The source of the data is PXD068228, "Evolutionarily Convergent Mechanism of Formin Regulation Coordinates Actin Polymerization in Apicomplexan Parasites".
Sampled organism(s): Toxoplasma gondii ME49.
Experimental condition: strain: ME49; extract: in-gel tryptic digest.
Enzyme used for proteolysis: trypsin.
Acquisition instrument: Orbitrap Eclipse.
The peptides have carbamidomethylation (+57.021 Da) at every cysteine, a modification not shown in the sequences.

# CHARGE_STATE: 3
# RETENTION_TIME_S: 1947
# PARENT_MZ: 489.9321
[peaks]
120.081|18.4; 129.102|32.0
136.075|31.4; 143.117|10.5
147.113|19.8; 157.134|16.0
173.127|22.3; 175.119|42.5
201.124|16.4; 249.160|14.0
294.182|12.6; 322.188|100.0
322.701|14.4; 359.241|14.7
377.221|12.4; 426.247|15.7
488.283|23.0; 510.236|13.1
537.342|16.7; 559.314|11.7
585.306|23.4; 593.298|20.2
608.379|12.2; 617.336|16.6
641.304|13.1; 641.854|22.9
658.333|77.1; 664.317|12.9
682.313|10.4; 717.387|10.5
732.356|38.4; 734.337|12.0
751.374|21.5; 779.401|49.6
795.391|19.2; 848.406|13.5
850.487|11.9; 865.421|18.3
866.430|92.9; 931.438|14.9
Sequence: KTPPLAQDEEALR, probability 0.99
Intensity explained: 18%
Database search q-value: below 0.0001
Protein's organism: Toxoplasma gondii
Residues whose order the peaks leave open: K1-L5, A11-L12
Labelled peaks: 175.119 [y1] | 359.241 [y3] | 488.283 [y4] | 537.342 [b5] | 608.379 [b6] | 617.336 [y5] | 732.356 [y6] | 931.438 [y8]